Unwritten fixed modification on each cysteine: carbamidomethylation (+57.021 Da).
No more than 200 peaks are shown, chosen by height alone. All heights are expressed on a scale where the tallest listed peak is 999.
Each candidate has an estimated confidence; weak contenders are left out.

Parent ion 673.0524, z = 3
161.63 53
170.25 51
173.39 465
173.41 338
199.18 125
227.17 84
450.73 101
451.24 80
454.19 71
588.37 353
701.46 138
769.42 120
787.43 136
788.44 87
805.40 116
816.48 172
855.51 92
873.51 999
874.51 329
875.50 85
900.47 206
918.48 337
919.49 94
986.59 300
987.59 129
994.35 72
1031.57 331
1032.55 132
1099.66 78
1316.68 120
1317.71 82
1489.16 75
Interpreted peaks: 588.37: y6, 701.46: y7, 816.48: y8, 873.51: y9, 986.59: y10, 1099.66: y11, 227.17: b2, 787.43: b8, 918.48: b9, 1031.57: b10, 1316.68: b13, 855.51: y9-H2O, 769.42: b8-H2O, 900.47: b9-H2O, 199.18: a2, 874.51: y9 isotope, 919.49: b9 isotope, 987.59: y10 isotope
Candidate peptides:
1) ILAGPYATMLLGDLGATVIK [fairly high, 90%]
Molecular formula: C93H157N21O26S; Monoisotopic mass: 2016.1329 Da; Precursor error: +1.2 ppm; Explained intensity: 70%; Backbone bonds with an ion: 8 of 19; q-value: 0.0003; Protein: Succinyl-CoA:(R)-benzylsuccinate CoA-transferase subunit BbsF (bbsF3, A0A0D8FS23); Position in protein: 27-46; Protein's organism: Ferrimicrobium acidiphilum; Order not shown by the fragments: A3-T8, G15-K20

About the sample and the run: The analysed material came from Ferrimicrobium acidiphilum DSM 19497. Experimental condition: run type: fraction series; strain: DSM 19497; material: cells; fraction: basic reverse phase fraction 07. The proteins had been digested by trypsin. Recorded with HCD fragmentation (instrument: Orbitrap Fusion).